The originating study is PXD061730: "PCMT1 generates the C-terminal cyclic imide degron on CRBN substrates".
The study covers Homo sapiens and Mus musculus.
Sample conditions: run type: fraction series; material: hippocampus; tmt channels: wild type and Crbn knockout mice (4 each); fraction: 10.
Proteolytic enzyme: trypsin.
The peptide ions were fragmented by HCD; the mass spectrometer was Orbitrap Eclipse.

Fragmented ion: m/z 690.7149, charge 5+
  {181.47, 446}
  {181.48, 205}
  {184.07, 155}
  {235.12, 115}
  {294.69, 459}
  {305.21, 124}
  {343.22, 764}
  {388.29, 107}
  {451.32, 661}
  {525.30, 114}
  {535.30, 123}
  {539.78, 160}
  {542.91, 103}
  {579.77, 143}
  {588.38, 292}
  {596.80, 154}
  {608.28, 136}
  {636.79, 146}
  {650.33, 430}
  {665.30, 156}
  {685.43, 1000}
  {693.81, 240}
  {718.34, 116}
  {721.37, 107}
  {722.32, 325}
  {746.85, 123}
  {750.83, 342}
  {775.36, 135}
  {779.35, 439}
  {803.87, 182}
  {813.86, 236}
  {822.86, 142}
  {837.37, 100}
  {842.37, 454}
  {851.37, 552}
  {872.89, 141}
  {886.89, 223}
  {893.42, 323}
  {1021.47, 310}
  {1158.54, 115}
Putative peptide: (tmtpro)-TEN(deam)AGDQHGGGGGGGSGAAGGGGGENYDDPHK(tmtpro), firm, 99%
Chemical formula: C127[13C]14H211N41[15N]4O56
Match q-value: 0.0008
Taxon: Mus musculus
Neutral mass: 3448.538 Da
Residues the ladder does not order: T1-E2, G5-D6, G23-E25, Y27-D29
Ions assigned: 451.32 y1, 588.38 y2, 294.69 y2++, 685.43 y3, 343.22 y3++, 539.78 y6++, 596.80 y7++, 718.34 y10++, 746.85 y11++, 775.36 y12++, 803.87 y13++, 535.30 b2, 650.33 b3, 721.37 b4, 893.42 b6, 1021.47 b7, 1158.54 b8, 579.77 b8++, 608.28 b9++, 636.79 b10++, 665.30 b11++, 693.81 b12++, 722.32 b13++, 750.83 b14++, 779.35 b15++, 822.86 b16++, 851.37 b17++, 886.89 b18++, 813.86 b16-H2O++, 842.37 b17-H2O++, 235.12 internal-PH, 305.21 tag ion